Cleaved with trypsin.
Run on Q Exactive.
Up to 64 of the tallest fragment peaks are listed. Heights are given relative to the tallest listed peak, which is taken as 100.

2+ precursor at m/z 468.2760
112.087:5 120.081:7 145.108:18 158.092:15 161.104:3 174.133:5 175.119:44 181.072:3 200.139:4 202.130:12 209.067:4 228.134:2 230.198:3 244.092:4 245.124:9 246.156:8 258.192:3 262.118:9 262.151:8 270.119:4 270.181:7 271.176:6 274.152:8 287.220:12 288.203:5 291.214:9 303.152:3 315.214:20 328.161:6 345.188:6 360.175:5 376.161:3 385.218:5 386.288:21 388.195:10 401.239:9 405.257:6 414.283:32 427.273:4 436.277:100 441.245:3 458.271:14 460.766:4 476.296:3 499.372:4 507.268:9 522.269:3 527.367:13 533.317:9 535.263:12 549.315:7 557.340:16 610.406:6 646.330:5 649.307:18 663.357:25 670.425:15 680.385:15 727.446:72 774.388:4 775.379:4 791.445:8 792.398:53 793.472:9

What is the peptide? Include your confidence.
{"(itraq4)-GLVLM(ox)SR": 0.99}

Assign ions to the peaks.
112.09 R-17 immonium; 145.11 cleaved tag; 158.09 y1-17; 174.13 a1; 175.12 y1; 202.13 b1; 245.12 y2-17; 262.15 y2; 287.22 a2; 315.21 b2; 345.19 y3-64; 386.29 a3; 414.28 b3; 436.28 precursor-64(2+); 458.27 y4-64; 499.37 a4; 522.27 y4; 527.37 b4; 557.34 y5-64; 610.41 b5-64; 670.43 y6-64